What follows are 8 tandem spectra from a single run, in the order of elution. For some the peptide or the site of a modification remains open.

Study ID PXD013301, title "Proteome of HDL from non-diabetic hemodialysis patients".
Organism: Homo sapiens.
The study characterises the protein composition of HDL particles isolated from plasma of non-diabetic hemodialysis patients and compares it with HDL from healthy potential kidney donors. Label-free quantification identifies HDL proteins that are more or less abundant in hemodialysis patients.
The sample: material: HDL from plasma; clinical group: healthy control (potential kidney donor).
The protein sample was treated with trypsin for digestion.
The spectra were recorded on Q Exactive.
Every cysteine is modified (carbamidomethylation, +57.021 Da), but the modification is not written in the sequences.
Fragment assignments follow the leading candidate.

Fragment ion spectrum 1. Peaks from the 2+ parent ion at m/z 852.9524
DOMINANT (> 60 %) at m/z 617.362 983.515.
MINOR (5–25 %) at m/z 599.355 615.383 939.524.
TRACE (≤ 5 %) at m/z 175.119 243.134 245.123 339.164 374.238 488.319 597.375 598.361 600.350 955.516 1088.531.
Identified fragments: none
Rank 1: no confident match

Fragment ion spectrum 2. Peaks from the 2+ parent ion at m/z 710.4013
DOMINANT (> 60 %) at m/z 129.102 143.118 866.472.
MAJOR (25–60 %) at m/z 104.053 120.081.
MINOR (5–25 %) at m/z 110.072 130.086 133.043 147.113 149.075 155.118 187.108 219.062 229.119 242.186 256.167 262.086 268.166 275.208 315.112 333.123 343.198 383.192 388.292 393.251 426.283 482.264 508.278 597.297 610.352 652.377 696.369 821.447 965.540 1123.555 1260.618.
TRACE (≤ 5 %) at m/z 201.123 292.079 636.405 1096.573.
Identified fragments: none
Rank 1: not identified

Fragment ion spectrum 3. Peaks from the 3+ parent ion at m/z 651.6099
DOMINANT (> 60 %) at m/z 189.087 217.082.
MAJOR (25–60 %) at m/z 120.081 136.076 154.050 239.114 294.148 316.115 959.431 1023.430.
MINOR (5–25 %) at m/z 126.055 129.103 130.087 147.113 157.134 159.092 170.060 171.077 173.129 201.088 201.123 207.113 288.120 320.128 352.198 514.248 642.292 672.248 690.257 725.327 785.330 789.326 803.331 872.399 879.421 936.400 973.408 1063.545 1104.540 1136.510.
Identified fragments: none
Rank 1: no reliable match

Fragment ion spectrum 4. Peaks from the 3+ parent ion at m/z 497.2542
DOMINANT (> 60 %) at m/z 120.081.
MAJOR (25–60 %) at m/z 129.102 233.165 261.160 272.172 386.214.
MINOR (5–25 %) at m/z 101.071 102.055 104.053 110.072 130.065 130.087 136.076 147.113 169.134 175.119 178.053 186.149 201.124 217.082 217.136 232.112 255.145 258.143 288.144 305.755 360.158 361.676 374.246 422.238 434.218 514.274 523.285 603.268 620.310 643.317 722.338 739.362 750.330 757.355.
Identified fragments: {"y1 +R": 175.119, "y2 +P": 272.172, "y3 +N": 386.214, "y4 +Q": 514.274, "y5 +E": 643.317, "y6 +N": 757.355, "b2 +IF": 261.160, "b3 +L": 374.246, "b5 +MD": 620.310, "y2-NH3": 255.145, "a2": 233.165, "LMD internal": 360.158, "imm(Q)": 101.071, "imm(E)": 102.055, "imm(M)": 104.053, "imm(F)": 120.081}
Rank 1: IFLMDLNEQNPR (confidence 99%)
Looks chimeric with: MREWFSETFQK [z=3] - y1 147.113, y3 422.238, y4 523.285, b4 603.268, y6 739.362

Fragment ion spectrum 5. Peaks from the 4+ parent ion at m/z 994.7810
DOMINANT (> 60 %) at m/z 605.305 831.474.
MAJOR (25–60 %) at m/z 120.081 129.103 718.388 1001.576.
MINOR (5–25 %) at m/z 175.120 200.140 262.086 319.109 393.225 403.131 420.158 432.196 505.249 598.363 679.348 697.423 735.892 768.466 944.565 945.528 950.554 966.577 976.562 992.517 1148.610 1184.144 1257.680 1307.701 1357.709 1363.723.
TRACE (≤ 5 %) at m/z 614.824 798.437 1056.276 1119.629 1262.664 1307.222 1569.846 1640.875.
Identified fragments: {"y1 +R": 175.120, "y3 +FA": 393.225, "y5 +PD": 605.305, "y6 +I": 718.388, "y7 +I": 831.474, "y8 +I": 944.565, "y9 +G": 1001.576, "y10 +M[Oxidation]": 1148.610, "y11 +N": 1262.664, "y12 +T": 1363.723, "b6": 598.363, "b7 +V": 697.423, "b8 +A": 768.466, "b12++": 614.824, "b13++ +E": 679.348, "b14++ +L": 735.892, "b15 +V": 1569.846, "b16 +A": 1640.875, "b22++": 1119.629, "b23++ +E": 1184.144, "b24++ +F": 1257.680, "b25++ +V": 1307.222, "b26++ +T": 1357.709, "b28+++ +NM[Oxidation]": 992.517, "a3": 200.140, "NM[Oxidation] internal": 262.086, "NM[Oxidation]G internal": 319.109, "TNM[Oxidation]G internal": 420.158, "VANM[Oxidation] internal": 432.196, "imm(F)": 120.081}
Rank 1: AGVKLEVANM[Oxidation]QAELVAKPSVSVEFVTNM[Oxidation]GIIIPDFAR (confidence 99%)

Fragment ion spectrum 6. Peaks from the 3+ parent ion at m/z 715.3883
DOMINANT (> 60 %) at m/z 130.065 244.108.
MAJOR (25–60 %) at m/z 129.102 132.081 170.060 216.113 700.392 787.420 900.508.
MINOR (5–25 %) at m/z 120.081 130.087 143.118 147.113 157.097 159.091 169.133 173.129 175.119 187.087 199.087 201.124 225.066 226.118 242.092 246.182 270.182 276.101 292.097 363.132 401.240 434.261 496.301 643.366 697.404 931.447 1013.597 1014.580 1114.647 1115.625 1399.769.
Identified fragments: {"y1 +R": 175.119, "y4 +HAL": 496.301, "y5 +F": 643.366, "y6 +G": 700.392, "y7 +S": 787.420, "y8 +L": 900.508, "y9 +L": 1013.597, "y10 +T": 1114.647, "y13 +ADV": 1399.769, "b2 +VG": 157.097, "b3 +L": 270.182, "b10": 931.447, "a2": 129.102, "GM[Oxidation]A internal": 276.101, "SGM[Oxidation] internal": 292.097, "SGM[Oxidation]A internal": 363.132, "imm(F)": 120.081}
Rank 1: VGLSGM[Oxidation]AIADVTLLSGFHALR (confidence 99%)

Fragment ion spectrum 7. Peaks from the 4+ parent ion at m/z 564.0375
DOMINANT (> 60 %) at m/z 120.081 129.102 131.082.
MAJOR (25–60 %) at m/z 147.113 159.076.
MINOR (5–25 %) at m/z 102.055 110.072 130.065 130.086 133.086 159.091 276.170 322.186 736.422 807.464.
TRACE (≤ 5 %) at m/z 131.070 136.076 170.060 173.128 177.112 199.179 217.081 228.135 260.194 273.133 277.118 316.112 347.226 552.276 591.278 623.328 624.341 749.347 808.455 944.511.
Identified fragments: {"y1 +K": 147.113, "y2 +I": 260.194, "y3 +S": 347.226, "y5 +FE": 623.328, "y6 +L": 736.422, "y7 +A": 807.464, "y8 +H": 944.511, "b2 +SA": 159.076, "b7": 749.347, "y1-H2O": 129.102, "y1-NH3": 130.086, "a2": 131.082, "ES internal": 217.081, "LN internal": 228.135, "FK internal": 276.170, "EF internal": 277.118, "ADE internal": 316.112, "HAL internal": 322.186, "imm(E)": 102.055, "imm(H)": 110.072, "imm(F)": 120.081, "imm(W)": 159.091}
Rank 1: SAFKADEFLNWHALFESIK (confidence 99%)

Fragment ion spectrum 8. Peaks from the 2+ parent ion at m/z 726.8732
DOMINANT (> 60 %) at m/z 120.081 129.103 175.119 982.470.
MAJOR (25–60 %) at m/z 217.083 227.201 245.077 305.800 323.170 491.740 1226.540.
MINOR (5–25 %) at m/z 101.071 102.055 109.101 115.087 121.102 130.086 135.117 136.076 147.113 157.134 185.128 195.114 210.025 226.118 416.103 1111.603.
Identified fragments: none
Rank 1: no peptide assigned